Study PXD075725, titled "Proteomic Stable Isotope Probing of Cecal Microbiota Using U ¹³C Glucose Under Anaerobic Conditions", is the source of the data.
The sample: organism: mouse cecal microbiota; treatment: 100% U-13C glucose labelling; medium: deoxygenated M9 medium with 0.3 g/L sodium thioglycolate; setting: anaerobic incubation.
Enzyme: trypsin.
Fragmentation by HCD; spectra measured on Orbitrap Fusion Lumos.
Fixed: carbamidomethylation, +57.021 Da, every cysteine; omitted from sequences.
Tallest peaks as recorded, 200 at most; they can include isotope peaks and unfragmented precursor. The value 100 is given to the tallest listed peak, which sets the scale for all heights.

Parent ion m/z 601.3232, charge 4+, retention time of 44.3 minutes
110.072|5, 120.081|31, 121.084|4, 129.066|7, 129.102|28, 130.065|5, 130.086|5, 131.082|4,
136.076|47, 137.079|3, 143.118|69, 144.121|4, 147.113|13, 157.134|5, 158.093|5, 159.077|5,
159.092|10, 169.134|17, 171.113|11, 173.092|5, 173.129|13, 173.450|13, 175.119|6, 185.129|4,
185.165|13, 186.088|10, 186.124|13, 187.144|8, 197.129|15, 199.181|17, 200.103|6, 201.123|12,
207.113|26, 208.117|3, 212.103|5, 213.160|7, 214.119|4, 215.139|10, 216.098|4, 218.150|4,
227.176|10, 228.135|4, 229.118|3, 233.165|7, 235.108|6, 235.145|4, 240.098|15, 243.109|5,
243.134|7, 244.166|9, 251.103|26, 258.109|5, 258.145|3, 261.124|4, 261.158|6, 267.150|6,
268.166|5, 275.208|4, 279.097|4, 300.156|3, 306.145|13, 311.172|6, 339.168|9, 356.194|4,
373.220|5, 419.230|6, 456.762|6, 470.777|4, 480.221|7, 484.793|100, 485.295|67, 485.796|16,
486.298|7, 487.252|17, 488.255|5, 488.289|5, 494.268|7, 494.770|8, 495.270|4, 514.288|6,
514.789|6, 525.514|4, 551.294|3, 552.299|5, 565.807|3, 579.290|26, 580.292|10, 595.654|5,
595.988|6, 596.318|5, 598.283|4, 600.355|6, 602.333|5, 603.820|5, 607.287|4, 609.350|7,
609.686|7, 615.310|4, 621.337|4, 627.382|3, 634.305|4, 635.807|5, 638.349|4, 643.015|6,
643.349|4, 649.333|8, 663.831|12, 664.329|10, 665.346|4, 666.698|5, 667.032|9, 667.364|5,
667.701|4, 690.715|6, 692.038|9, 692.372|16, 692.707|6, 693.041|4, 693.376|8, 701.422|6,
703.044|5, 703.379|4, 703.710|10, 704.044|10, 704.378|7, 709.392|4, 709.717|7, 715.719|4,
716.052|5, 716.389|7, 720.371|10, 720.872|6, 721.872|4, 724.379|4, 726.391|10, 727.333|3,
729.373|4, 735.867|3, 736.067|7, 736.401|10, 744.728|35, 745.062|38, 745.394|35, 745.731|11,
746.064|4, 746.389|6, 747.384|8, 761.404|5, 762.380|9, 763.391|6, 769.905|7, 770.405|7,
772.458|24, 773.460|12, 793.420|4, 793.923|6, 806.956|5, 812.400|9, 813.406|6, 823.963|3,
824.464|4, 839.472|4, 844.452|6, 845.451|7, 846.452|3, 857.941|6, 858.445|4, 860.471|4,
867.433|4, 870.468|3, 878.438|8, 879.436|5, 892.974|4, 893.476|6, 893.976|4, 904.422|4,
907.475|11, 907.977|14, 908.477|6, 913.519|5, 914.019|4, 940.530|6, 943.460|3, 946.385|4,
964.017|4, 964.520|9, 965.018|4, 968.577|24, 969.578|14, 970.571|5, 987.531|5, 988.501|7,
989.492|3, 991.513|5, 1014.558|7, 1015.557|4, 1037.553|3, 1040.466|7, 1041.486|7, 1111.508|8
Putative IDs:
1. GISAFIVEKDTPGFTIGQHEKK	0.90
Calculated monoisotopic mass: 2401.2642 Da
Precursor error: -0.2 ppm
Share of listed intensity explained: 28%
Bond coverage: 14 of 21
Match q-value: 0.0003
Stretches of unproven order: G1-I2, D10-T11, P12-F14, G17-E20
Fragment annotation:
mz,ion
147.11,y1+
275.21,y2+
726.39,y6+
839.47,y7+
940.53,y8+
621.34,y11++
729.37,y13++
793.42,y14++
857.94,y15++
907.48,y16++
964.02,y17++
643.02,y17+++
1037.55,y18++
692.04,y18+++
715.72,y19+++
744.73,y20+++
171.11,b2+
258.15,b3+
129.10,y1-H2O+
130.09,y1-NH3+
720.37,y13-H2O++
311.17,b4-H2O+
991.51,b19-NH3++
143.12,a2+
306.15,int(SAF)
419.23,int(ISAF)
110.07,imm(H)
120.08,imm(F)
121.08,imm(F) 13C
144.12,a2+ 13C
643.35,y17+++ 13C
692.37,y18+++ 13C
692.71,y18+++ 13C2
693.04,y18+++ 13C3
716.05,y19+++ 13C
716.39,y19+++ 13C2
720.87,y13-H2O++ 13C
745.06,y20+++ 13C
745.39,y20+++ 13C2
745.73,y20+++ 13C3
793.92,y14++ 13C
858.45,y15++ 13C
907.98,y16++ 13C
908.48,y16++ 13C2
964.52,y17++ 13C
965.02,y17++ 13C2